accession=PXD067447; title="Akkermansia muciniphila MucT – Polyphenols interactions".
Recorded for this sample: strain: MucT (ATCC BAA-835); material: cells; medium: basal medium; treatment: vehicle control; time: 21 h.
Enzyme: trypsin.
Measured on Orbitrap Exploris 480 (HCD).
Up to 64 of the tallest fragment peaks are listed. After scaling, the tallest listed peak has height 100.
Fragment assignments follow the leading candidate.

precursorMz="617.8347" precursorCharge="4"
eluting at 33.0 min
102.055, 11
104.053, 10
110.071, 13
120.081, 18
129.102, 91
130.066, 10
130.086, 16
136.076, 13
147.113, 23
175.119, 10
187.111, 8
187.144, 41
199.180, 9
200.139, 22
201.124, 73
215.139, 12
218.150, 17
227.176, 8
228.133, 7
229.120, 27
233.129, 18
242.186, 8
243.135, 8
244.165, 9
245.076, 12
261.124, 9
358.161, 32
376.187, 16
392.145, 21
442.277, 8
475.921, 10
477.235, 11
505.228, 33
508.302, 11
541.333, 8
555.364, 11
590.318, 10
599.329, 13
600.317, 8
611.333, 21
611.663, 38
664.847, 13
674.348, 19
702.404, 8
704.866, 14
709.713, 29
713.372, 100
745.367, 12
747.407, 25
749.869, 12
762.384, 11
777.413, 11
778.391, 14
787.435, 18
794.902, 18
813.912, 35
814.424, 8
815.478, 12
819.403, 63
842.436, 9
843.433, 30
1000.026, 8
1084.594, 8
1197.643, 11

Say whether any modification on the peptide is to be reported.
No, none.

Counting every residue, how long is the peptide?
Its length is 21 residues.

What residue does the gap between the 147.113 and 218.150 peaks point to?
The gap is 71.037, which matches alanine (A), residue mass 71.037.

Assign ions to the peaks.
immonium M (104.053); immonium F (120.081); y1-H2O (129.102); y1-NH3 (130.086); immonium Y (136.076); y1 (147.113); y2-H2O (200.139); a2 (201.124); y2 (218.150); b2 (229.120); internal KANK (442.277); y12^3 (475.921); b5 (541.333); y10-H2O^2 (590.318); y10^2 (599.329); y11^2 (664.847); y12-NH3^2 (704.866); y18^3 (709.713); y12^2 (713.372); y19^3 (747.407); y13^2 (794.902); y14^2 (843.433); y17^2 (1000.026); y10 (1197.643)

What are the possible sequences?
DIIKANKPYPMSFFMRPITAK [99%]

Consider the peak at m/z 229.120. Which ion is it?
The annotation at m/z 229.120 is b2, which stands for the first 2 residues (DI), charge 1+.

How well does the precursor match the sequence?
The m/z calculates to 617.8353, so the error is -0.9 ppm.

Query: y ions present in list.
y1, y2, y10, y11, y12, y13, y14, y17, y18 and y19.

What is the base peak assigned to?
That peak, m/z 713.372, is y12^2: the last 12 residues (PMSFFMRPITAK), charge 2+.